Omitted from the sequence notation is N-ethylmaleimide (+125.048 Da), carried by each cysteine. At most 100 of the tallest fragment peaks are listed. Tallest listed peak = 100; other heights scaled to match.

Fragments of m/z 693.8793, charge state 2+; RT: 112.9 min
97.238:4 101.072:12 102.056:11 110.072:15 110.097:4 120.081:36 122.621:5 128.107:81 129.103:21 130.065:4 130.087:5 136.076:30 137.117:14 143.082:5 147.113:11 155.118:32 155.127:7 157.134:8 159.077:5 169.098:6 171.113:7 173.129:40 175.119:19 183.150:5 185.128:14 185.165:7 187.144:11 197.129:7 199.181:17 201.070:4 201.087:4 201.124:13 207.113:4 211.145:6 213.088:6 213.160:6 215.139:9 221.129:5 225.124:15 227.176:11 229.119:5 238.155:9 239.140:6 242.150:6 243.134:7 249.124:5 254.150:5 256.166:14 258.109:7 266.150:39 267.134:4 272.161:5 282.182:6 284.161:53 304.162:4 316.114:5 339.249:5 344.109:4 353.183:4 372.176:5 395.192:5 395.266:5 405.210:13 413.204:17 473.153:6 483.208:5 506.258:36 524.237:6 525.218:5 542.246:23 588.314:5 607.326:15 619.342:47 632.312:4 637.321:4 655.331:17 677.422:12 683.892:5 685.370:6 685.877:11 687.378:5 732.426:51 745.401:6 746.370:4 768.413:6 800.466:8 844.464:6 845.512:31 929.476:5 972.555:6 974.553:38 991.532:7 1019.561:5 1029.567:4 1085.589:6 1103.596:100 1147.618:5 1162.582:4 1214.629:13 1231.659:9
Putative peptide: [Acetyl]-LQEELLLTTER
How sure: 45%
Fragment assignments: imm. Q = 101.072, imm. E = 102.056, a1 = 128.107, y1 = 175.119, int. LT-CO = 187.144, int. LT-H2O = 197.129, int. LL-CO = 199.181, int. LT = 215.139, int. EL-H2O = 225.124, int. LL = 227.176, int. EL = 243.134, a2 = 256.166, int. QE = 258.109, b2-H2O = 266.150, b2-NH3 = 267.134, b2 = 284.161, y2 = 304.162, int. EEL = 372.176, b3-H2O = 395.192, y3 = 405.210, b3 = 413.204, y4 = 506.258, b4-H2O = 524.237, b4-NH3 = 525.218, b4 = 542.246, y10-H2O 2+ = 607.326, y5 = 619.342, b5-H2O = 637.321, b5 = 655.331, parent-NH3 2+ = 685.370, y6 = 732.426, b6 = 768.413, y7 = 845.512, y8 = 974.553, y9-H2O = 1085.589, y9 = 1103.596, y10-NH3 = 1214.629, y10 = 1231.659

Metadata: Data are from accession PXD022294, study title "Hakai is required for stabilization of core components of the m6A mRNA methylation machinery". The specimen is from Drosophila melanogaster. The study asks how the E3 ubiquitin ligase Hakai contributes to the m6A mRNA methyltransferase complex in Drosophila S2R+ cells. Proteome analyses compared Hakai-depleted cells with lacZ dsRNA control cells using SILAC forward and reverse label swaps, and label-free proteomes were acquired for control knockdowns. Experimental condition: strain: S2R+; material: cells; silac mix: Hakai knockdown (heavy) vs lacZ control knockdown (light), forward. Digest: trypsin. Instrument: Q Exactive Plus; fragmentation: HCD.